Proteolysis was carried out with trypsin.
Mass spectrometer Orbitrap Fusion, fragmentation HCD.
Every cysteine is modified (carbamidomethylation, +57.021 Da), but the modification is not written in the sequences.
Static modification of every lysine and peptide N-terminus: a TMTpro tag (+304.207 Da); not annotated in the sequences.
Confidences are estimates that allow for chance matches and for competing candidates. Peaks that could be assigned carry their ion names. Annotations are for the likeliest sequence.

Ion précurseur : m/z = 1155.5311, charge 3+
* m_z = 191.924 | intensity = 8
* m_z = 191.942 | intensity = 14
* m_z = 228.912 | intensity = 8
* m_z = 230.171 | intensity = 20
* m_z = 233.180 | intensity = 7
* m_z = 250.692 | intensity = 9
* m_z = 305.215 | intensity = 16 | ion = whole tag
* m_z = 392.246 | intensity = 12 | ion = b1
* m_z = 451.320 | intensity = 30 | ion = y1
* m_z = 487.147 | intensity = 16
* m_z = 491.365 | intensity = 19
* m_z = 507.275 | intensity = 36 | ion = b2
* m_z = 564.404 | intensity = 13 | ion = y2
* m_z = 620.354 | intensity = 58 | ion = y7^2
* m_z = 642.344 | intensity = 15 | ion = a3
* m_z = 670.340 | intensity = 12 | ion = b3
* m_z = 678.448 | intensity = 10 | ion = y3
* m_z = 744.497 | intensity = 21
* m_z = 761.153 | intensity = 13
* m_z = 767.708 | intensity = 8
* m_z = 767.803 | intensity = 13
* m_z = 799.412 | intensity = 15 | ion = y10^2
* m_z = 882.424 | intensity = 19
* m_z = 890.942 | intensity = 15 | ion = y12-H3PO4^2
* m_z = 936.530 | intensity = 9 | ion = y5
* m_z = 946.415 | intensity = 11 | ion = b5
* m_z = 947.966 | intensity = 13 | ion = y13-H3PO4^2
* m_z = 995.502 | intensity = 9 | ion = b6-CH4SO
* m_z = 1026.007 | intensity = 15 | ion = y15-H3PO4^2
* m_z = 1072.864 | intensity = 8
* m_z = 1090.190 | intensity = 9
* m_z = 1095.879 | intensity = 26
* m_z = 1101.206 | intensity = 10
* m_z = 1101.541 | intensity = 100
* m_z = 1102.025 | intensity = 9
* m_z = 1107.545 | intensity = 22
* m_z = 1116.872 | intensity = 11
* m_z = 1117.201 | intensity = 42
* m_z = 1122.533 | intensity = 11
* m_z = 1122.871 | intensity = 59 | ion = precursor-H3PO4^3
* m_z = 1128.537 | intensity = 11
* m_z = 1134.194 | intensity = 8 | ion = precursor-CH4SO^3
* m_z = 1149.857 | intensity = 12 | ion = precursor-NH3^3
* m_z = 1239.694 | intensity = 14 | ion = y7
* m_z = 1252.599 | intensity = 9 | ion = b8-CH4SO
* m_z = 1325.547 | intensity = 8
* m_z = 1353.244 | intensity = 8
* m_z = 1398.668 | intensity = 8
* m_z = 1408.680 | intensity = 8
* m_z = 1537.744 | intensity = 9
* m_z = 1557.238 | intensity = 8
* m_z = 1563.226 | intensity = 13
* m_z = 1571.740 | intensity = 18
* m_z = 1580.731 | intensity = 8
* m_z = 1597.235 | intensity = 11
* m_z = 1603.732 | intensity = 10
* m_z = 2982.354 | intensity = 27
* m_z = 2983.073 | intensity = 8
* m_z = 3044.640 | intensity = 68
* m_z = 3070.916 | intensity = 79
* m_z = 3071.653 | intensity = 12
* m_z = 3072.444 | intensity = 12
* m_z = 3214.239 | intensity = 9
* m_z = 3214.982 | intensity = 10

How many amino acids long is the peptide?
The peptide is 23 residues long.

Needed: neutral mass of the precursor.
3463.571 Da, found by subtracting 1.00728 from the m/z and multiplying the difference by 3.

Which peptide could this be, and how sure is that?
SDYM[Oxidation]EIQEGVNNS[Phospho]NEDFREENLK
Confidence: 99%
Other candidates: none